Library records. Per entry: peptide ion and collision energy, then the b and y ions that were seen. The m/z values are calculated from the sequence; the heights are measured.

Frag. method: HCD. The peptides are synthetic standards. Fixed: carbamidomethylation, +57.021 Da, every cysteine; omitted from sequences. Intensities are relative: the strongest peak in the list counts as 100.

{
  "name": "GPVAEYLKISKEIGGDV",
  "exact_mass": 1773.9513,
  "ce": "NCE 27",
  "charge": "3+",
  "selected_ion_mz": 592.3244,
  "m_z": [118.086,155.081,233.113,254.150,325.187,347.156,454.230,459.251,460.240,523.298,579.840,589.283,617.293,658.366,661.372,714.909,717.378,725.893,730.377,743.419,761.412,771.930,804.410,810.946,829.443,858.472,859.472,917.494,1045.589,1158.673],
  "h": [7,43,5,17,5,3,3,1,2,4,2,2,2,2,10,2,4,21,4,2,100,1,10,70,21,1,2,8,3,1],
  "assignment": ["y1+","b2+","y2+","b3+","b4+","y4+","b5+","y9++","y5+","y10++","y11++","y6+","b6+","b12++","y12++","b13++","y7+","y13++","b7+","b14++","y14++","b15++","y8+","y15++","b16++","b8+","y16++","y9+","y10+","y11+"]
}

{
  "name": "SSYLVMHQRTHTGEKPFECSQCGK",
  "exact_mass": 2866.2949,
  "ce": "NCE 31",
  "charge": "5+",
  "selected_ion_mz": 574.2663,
  "m_z": [147.113,175.071,204.134,338.135,364.165,370.147,492.223,543.260,550.287,556.729,579.255,667.332,681.328,683.979,729.665,739.286,764.332,773.346,806.368,832.861,844.063,868.329,898.418,1015.397,1112.450],
  "h": [38,76,27,9,29,6,16,11,9,45,34,11,10,38,80,36,26,100,96,6,36,22,6,15,45],
  "assignment": ["y1+","b2+","y2+","b3+","y3+","y6++","y4+","b14+++","b5+","y9++","y5+","b17+++","b6+","y17+++","y18+++","y6+","y13++","y19+++","y20+++","y14++","y21+++","y7+","y22+++","y8+","y9+"]
}

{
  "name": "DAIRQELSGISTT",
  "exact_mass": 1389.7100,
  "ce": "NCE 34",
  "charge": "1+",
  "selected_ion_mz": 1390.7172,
  "m_z": [187.071,300.155,308.145,421.229,456.257,565.283,584.315,713.358,807.409,826.442,913.474,935.468,970.495,1083.579,1091.569,1170.611,1204.653,1271.659,1275.690],
  "h": [3,14,1,1,38,2,9,39,1,9,7,9,7,5,6,6,4,12,100],
  "assignment": ["b2+","b3+","y3+","y4+","b4+","y6+","b5+","b6+","y8+","b7+","b8+","y9+","b9+","b10+","y10+","b11+","y11+","b12+","y12+"]
}

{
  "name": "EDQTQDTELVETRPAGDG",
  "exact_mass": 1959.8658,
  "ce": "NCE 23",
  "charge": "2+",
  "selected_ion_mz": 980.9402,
  "m_z": [373.135,416.178,474.183,572.279,602.242,673.326,717.269,802.369,818.316,858.905,901.437,947.359,1014.521,1060.443,1143.564,1159.511,1244.612,1288.554,1359.639,1389.602,1487.697,1545.703,1588.745],
  "h": [9,26,11,21,8,31,7,100,8,5,43,10,38,17,18,19,23,6,36,3,13,11,11],
  "assignment": ["b3+","y5+","b4+","y6+","b5+","y7+","b6+","y8+","b7+","y16++","y9+","b8+","y10+","b9+","y11+","b10+","y12+","b11+","y13+","b12+","y14+","b13+","y15+"]
}

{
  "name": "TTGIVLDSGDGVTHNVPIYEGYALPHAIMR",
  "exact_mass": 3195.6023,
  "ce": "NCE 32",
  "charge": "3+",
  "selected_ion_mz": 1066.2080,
  "m_z": [175.119,203.103,260.124,306.159,314.173,362.700,373.208,419.243,472.277,490.281,564.803,585.361,627.340,629.324,700.388,710.856,724.392,734.357,783.892,787.420,815.924,832.418,837.476,865.458,908.513,991.009,1041.533,1071.577,1115.558,1119.578,1128.598,1177.092,1205.602,1249.118,1257.641,1306.632,1354.172,1363.174,1412.708,1420.704,1467.707,1497.761,1533.788,1566.776,1630.841,1729.909,1843.952],
  "h": [5,20,44,10,5,12,41,13,22,12,2,4,6,2,3,3,100,2,2,1,10,1,21,1,23,6,5,10,1,9,33,2,5,14,19,16,3,17,14,19,6,4,3,9,53,5,4],
  "assignment": ["y1+","b2+","b3+","y2+","y5++","y6++","b4+","y3+","b5+","y4+","y10++","b6+","y5+","y11++","b7+","y12++","y6+","b15++","b16++","b8+","y14++","b17++","y7+","y15++","y8+","y17++","y18++","y9+","b12+","y20++","y10+","y21++","y22++","y23++","y11+","y24++","b26++","y25++","y26++","y12+","b15+","y28++","y13+","b16+","y14+","y15+","y16+"]
}

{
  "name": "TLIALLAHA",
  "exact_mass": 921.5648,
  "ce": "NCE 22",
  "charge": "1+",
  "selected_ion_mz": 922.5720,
  "m_z": [227.114,298.151,399.260,411.235,512.344,524.319,595.356,625.428,696.465,708.440,833.524],
  "h": [29,27,11,25,26,10,10,30,67,9,100],
  "assignment": ["y2+","y3+","b4+","y4+","b5+","y5+","y6+","b6+","b7+","y7+","b8+"]
}

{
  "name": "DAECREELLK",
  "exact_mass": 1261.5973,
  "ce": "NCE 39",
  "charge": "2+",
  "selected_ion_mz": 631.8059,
  "m_z": [147.113,187.071,260.197,316.114,373.281,381.148,445.669,474.253,476.145,502.211,502.324,538.774,574.292,761.288,787.467,890.331,947.498,1003.415,1076.541,1116.499],
  "h": [68,18,32,5,5,3,6,5,1,1,2,2,7,12,2,100,6,46,5,11],
  "assignment": ["y1+","b2+","y2+","b3+","y3+","b6++","b7++","y7++","b4+","b8++","y4+","y8++","y9++","b6+","y6+","b7+","y7+","b8+","y8+","b9+"]
}